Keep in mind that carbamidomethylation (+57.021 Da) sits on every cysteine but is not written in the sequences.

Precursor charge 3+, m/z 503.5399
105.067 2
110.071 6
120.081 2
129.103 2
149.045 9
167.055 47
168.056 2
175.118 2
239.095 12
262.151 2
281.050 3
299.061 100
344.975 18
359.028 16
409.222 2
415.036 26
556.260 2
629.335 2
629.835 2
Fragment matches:
* 175.118 = y1 +R
* 262.151 = y2 +S
* 409.222 = y3 +F
* 556.260 = y4 +M[Oxidation]
* 110.071 = imm. H
* 120.081 = imm. F
Candidate: VNHADDADDM[Oxidation]FSR
Est. probability: 90%
Runners-up: none close
Elemental formula: C60H89N19O25S
Explained intensity: 6%
Protein: DNA gyrase subunit B (gyrB, B8GXQ0)
Protein positions: 769-781
Neutral mass: 1507.598 Da

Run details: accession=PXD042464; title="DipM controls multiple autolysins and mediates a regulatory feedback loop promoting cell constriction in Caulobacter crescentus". Sample species: Caulobacter vibrioides. Recorded for this sample: strain: NA1000 derivative; material: cells; extract: anti-FLAG co-immunoprecipitation after formaldehyde crosslinking. Proteins were proteolysed with trypsin. Spectra were recorded on Q Exactive Plus using HCD fragmentation.